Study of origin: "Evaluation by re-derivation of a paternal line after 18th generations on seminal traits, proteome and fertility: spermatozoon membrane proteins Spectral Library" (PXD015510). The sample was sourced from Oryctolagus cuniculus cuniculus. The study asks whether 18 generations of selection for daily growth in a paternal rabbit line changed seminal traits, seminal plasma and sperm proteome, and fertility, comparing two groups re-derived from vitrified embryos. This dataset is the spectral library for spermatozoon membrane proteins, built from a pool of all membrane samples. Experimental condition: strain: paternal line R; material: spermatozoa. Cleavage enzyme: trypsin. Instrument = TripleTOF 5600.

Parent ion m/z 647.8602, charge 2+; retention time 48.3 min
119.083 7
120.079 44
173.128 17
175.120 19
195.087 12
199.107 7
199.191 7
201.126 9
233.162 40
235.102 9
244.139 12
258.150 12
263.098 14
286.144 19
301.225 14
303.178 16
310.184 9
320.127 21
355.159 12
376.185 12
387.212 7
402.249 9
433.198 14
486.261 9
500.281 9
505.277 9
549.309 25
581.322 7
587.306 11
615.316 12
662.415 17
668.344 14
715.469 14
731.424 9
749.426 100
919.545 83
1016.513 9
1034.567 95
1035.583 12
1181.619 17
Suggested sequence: LFDGISIFVQR - very high, 99%
Modifications: none
Calculated monoisotopic mass: 1293.7081 Da
Share of listed intensity explained: 63%
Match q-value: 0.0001
Order not shown by the fragments: G4-I5, S6-I7
Assigned peaks: 120.079 immonium F | 175.120 y1 | 233.162 a2 | 303.178 y2 | 320.127 internal-FDG | 376.185 b3 | 402.249 y3 | 549.309 y4 | 615.316 b6-H2O | 731.424 y6-H2O | 749.426 y6 | 919.545 y8 | 1034.567 y9 | 1181.619 y10